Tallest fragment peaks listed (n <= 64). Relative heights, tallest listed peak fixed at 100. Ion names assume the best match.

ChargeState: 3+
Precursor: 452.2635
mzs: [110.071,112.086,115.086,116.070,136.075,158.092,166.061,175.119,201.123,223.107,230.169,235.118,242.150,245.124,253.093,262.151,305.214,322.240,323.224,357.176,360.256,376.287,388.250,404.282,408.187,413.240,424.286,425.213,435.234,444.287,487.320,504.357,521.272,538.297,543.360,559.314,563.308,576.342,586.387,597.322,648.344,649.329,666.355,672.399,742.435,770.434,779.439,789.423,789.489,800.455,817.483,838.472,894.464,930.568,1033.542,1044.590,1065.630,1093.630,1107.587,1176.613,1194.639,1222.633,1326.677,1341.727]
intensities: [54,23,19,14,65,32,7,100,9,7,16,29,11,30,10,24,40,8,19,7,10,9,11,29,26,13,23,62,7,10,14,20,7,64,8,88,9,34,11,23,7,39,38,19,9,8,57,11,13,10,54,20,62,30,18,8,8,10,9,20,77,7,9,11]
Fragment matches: [(112.086, "immonium R-NH3"), (136.075, "immonium Y"), (158.092, "y1-NH3"), (175.119, "y1"), (242.150, "int LQ"), (245.124, "y2-NH3"), (262.151, "y2"), (305.214, "intact tag"), (357.176, "int DLQ"), (408.187, "y3-NH3"), (425.213, "y3"), (521.272, "y4-NH3"), (538.297, "y4"), (559.314, "b2-NH3"), (576.342, "b2"), (648.344, "y5-H2O"), (649.329, "y5-NH3"), (666.355, "y5"), (672.399, "b3-NH3"), (779.439, "y6"), (789.489, "a4"), (800.455, "b4-NH3"), (817.483, "b4"), (894.464, "y7"), (930.568, "b5"), (1065.630, "a6"), (1093.630, "b6")]
Interpretation: (tmtpro)-RDLQIYSR
Assignment confidence: 99%
Modified residues: a TMTpro tag on the N-terminus
Matched intensity: 62%
Cleavages seen: 7 of 7
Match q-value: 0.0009
Protein: Unconventional myosin-Ic (Myo1c, Q9WTI7)
Position in protein: 91-98
Species: Mus musculus
Specificity: one end was not made by the enzyme

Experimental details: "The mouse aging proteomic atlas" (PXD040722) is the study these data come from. In terms of species, the sample is from Mus musculus. Sample conditions: strain: C57BL/6J; genotype: wild type; mixed in run: ages 6, 15, 24 and 30 months. Protein digestion was performed with trypsin. MS instrument: Orbitrap Fusion Lumos.